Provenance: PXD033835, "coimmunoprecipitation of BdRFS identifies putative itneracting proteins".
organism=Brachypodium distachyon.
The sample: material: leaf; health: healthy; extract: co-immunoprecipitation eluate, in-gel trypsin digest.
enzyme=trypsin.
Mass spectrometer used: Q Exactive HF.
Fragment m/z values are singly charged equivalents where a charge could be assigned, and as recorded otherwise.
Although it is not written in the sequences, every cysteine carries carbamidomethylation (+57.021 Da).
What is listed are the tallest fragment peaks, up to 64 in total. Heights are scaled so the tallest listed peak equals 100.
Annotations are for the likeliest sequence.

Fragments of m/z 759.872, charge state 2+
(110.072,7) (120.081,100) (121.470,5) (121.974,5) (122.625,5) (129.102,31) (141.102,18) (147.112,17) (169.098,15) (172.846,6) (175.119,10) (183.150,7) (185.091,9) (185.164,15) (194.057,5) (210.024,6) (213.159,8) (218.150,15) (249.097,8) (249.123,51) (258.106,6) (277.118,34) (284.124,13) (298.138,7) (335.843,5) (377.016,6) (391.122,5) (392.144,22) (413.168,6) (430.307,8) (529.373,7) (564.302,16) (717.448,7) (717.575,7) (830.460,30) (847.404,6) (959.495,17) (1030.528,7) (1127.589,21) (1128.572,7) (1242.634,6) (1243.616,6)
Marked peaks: y1 +K at 147.112; y2 +A at 218.150; y4 +LV at 430.307; y5 +V at 529.373; y8 +GED at 830.460; y9 +E at 959.495; y10 +A at 1030.528; y11 +P at 1127.589; y11++ at 564.302; y12 +D at 1242.634; b2 +FE at 277.118; b3 +D at 392.144; y1-H2O at 129.102; a2 at 249.123; internal PA-CO at 141.102; internal PA at 169.098; internal VL-CO at 185.164; internal VL at 213.159; internal AEG at 258.106; internal DPA at 284.124; internal PAE at 298.138; internal EDPA at 413.168; immonium F at 120.081
Best hit: FEDPAEGEDVLVAK, confident, 99%
Elemental formula: C67H103N15O25; Explained intensity: 80%; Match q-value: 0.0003; Observed mass: 1517.729 Da; Order not fixed by the main ion series: F1-E2, G7-D9, L11-V12